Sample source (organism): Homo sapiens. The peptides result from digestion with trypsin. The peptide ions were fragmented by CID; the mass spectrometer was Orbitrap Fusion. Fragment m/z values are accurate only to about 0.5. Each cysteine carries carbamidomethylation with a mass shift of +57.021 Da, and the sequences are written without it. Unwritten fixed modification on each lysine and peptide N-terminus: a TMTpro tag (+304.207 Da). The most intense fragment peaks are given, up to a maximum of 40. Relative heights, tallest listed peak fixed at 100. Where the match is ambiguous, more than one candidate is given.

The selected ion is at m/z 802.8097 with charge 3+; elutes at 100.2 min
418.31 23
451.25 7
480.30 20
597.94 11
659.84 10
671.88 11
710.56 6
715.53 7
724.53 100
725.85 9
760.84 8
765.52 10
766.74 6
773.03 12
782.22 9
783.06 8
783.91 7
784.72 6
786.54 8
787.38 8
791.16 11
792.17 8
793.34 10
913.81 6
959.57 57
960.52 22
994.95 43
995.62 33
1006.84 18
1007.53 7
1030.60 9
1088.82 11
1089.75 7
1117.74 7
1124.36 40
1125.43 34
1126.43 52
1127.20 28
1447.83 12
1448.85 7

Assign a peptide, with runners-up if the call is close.
LPSLGNKEPPGQEK, probability 99%

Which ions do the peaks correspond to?
451.25 y1+, 765.52 y4+, 959.57 y6+, 480.30 y6++, 1088.82 y7+, 760.84 y8++, 994.95 y13++, 418.31 b1+, 715.53 b4+, 659.84 b7++, 1447.83 b8+, 724.53 b8++, 773.03 b9++, 960.52 y6+ iso1, 1089.75 y7+ iso1, 1448.85 b8+ iso1

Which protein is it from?
Cystine/glutamate transporter (SLC7A11, Q9UPY5), residues 24 to 37.

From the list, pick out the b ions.
b1, b4, b7, b8 and b9.